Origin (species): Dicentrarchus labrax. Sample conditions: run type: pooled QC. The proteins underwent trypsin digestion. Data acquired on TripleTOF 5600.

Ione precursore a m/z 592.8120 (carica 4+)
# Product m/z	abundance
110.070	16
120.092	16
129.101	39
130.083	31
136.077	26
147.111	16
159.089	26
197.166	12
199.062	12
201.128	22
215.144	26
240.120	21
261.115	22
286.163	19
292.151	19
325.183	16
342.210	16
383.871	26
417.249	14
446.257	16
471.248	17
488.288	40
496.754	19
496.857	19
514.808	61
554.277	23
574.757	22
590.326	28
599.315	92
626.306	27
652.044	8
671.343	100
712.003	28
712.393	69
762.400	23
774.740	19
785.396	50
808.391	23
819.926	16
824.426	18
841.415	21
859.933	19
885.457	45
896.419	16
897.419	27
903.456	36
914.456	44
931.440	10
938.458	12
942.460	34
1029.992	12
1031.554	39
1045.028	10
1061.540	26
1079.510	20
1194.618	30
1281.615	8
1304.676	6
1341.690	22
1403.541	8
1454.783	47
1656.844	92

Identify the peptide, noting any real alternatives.
KVNEQLSDIFYKDDLNWLK (99%)

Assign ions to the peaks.
y1-H2O = 129.10, imm Y = 136.08, y1 = 147.11, imm W = 159.09, b3-NH3 = 325.18, b3 = 342.21, b4 = 471.25, b5 = 599.32, y10(2+) = 671.34, b6 = 712.39, y12(2+) = 785.40, y13-H2O(2+) = 819.93, y14(2+) = 885.46, b8-NH3 = 897.42, y7 = 903.46, b8 = 914.46, y8 = 1031.55, y9 = 1194.62, y10 = 1341.69, y11 = 1454.78, y13 = 1656.84

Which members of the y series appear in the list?
y1, y7, y8, y9, y10, y11, y12, y13 and y14.

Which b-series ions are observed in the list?
b3, b4, b5, b6 and b8.

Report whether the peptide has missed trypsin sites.
Uncut after K1 and K12; total 2.

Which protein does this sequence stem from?
Nebulin (NEB, A0A8C4F3W3), residues 4498 to 4516.